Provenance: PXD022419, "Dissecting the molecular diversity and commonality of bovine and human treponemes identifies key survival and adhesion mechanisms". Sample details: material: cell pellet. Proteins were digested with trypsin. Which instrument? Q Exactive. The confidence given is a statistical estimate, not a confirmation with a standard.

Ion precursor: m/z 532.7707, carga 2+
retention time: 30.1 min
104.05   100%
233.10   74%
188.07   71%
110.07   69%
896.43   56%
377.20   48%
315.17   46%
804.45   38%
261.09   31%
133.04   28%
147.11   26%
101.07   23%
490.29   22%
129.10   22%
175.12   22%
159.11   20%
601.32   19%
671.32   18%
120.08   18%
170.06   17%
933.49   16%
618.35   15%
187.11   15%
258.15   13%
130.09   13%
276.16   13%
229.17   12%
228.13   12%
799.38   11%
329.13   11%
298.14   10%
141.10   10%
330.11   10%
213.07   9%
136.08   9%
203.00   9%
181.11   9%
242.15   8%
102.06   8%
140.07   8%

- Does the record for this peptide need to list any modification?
  None.

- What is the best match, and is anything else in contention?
  MESVQITEK
ID confidence: 99%

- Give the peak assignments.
  101.07 → Imm-Q
102.06 → Imm-E
104.05 → Imm-M
129.10 → y1-H2O
130.09 → y1-NH3
147.11 → y1
159.11 → int(SV-CO)
187.11 → int(SV)
228.13 → int(VQ)
233.10 → a2
242.15 → int(QI)
258.15 → y2-H2O
261.09 → b2
276.16 → y2
315.17 → int(SVQ)
330.11 → b3-H2O
377.20 → y3
490.29 → y4
601.32 → y5-NH3
618.35 → y5
804.45 → y7
933.49 → y8
Probably mixed in: C[Carbamidomethyl]PAC[Carbamidomethyl]AHPQGYFER (3+), giving y1 175.12, b3 329.13, y5 671.32, y6 799.38, y7 896.43